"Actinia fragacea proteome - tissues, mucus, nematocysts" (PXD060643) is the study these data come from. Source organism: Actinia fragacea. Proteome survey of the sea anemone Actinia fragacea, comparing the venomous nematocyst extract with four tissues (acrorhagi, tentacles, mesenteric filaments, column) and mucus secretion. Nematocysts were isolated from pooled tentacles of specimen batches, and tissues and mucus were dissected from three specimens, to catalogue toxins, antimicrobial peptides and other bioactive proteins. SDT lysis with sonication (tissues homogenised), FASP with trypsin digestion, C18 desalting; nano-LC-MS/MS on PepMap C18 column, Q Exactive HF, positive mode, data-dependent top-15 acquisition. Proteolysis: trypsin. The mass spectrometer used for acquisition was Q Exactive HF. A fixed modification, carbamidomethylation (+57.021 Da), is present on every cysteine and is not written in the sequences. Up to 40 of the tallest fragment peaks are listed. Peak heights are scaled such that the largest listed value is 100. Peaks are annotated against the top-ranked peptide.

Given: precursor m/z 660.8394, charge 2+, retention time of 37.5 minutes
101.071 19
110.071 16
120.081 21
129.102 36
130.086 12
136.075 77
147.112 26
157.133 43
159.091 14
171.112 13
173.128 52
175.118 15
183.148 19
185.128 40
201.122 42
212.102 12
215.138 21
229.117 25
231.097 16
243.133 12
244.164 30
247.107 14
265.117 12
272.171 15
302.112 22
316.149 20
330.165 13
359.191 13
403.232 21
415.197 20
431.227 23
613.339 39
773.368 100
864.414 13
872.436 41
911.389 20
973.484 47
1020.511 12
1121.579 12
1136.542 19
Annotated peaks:
ion	m/z
y1 +R	175.118
y2 +P	272.171
y6	613.339
y7 +C	773.368
y8 +V	872.436
y9 +T	973.484
y10 +Y	1136.542
b2 +AL	185.128
b4-H2O	431.227
a2	157.133
int. GI	171.112
int. TV-CO	173.128
int. TV	201.122
int. NP	212.102
int. YT-H2O	247.107
int. YT	265.117
immonium Y	136.075
Proposed peptides:
  ALYTVCGGINPR: almost certain, 99%
Modified residues: only the fixed ones
Formula: C57H93N17O17S
Theoretical neutral mass: 1319.6656 Da
Intensity explained: 58%
Neutral mass: 1319.664 Da